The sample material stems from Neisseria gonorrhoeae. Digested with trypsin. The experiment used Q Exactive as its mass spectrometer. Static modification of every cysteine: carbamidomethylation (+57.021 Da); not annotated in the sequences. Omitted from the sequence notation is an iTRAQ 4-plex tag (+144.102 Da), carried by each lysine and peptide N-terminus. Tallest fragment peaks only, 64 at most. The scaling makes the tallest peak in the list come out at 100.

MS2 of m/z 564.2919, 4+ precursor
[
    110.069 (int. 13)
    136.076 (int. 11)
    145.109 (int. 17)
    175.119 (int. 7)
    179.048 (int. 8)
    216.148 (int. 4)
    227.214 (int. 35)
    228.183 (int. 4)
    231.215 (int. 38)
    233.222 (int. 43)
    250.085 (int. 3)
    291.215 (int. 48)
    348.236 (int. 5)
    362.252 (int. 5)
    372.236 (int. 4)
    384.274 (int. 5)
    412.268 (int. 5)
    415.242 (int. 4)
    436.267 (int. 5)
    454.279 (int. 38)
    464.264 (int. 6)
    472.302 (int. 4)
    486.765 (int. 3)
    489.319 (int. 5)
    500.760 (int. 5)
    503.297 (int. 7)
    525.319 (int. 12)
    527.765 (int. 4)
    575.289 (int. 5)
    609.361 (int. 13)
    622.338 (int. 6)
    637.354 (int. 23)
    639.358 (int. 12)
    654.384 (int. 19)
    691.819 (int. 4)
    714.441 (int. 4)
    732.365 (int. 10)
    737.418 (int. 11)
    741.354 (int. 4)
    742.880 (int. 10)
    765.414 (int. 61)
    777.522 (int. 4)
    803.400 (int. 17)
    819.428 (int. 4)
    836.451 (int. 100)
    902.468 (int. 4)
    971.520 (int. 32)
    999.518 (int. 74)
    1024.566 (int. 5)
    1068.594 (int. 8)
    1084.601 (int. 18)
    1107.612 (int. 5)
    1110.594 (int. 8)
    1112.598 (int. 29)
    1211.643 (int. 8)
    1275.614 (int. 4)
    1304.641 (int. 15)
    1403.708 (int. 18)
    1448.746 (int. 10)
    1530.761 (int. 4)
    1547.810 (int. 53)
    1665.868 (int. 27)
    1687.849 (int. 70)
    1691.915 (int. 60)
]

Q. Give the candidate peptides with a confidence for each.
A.
* LGGQHQAYIVEQM(ox)NAYK, probability 0.99

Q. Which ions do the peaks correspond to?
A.
mz,ion
836.451,b7
999.518,b8
765.414,b6
291.215,y1
454.279,y2
971.520,a8
1112.598,b9
637.354,b5
1084.601,a9
145.109,cleaved tag
110.069,immonium H
609.361,a5
525.319,y3
639.358,y4
737.418,a6
136.076,immonium Y
622.338,y4-NH3
436.267,y2-H2O
819.428,b7-NH3
372.236,b3

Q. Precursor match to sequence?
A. Calculated m/z 564.2937 implies an error of -3.1 ppm.

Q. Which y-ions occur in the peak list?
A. y1, y2, y3 and y4.